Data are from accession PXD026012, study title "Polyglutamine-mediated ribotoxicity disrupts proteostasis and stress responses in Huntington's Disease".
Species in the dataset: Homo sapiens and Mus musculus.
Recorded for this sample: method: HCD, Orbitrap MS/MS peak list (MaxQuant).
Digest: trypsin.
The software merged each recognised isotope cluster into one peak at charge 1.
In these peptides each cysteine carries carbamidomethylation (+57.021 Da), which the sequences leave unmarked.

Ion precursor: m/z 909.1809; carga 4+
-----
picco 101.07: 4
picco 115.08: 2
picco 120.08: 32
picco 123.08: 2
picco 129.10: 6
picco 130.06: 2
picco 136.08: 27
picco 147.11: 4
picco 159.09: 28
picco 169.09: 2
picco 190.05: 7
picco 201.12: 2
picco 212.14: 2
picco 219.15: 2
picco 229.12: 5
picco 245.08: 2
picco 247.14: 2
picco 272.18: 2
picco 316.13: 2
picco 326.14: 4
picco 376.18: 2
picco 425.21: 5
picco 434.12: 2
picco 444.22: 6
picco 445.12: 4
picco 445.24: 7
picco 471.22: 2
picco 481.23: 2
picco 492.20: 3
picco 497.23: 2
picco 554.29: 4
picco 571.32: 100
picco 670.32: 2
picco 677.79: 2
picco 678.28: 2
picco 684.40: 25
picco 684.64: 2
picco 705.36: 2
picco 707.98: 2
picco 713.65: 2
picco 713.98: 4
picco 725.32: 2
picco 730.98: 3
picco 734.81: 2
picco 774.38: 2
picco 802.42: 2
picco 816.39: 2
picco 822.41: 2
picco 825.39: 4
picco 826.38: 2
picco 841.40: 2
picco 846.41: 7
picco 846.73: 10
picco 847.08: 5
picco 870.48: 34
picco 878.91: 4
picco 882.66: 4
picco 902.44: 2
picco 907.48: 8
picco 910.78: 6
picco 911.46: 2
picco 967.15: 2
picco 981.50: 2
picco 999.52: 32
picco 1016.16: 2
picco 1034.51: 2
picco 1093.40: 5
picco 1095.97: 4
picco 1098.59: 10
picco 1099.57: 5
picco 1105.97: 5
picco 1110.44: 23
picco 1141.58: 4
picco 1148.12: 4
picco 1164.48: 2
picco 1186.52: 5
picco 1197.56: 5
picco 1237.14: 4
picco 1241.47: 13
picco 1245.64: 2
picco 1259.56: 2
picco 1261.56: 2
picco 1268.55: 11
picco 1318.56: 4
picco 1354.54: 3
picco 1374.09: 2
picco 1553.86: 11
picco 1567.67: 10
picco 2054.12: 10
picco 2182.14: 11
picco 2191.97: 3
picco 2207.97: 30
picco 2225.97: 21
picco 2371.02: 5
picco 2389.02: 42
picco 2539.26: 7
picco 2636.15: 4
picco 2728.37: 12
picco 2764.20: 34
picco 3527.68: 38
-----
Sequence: M(+15.99)SM(+15.99)KEVDEQMLNVQNKNSSYFVEWIPNNVK
Confidence: fairly high
Modifications: oxidation on M1 and oxidation on M3; Calculated monoisotopic mass: 3632.6949 Da; Precursor error: -0.1 ppm
Fragment ions: 101.07: imm. Q, 120.08: imm. F, 129.10: y1-H2O, 136.08: imm. Y, 147.11: y1, 159.09: imm. W, 201.12: EV-CO internal, 219.15: FV-CO internal, 229.12: EV internal, 245.08: DE internal, 247.14: FV internal, 316.13: EW internal, 326.14: PNN internal, 376.18: FVE internal, 425.21: PNNV internal, 492.20: b4-H2O, 497.23: SYFV internal, 554.29: y5-NH3, 571.32: y5, 677.79: b11++, 684.40: y6, 684.64: b17+++, 713.65: b18+++, 734.81: b12++, 870.48: y7, 981.50: y8-H2O, 999.52: y8, 1093.40: b9-NH3, 1098.59: y9, 1110.44: b9, 1186.52: b20-NH3++, 1241.47: b10, 1245.64: y10, 1259.56: b21-H2O++, 1268.55: b21++, 1354.54: b11, 1374.09: b23-NH3++, 1567.67: b13, 2207.97: b19-H2O, 2225.97: b19, 2371.02: b20-H2O, 2389.02: b20, 2764.20: b23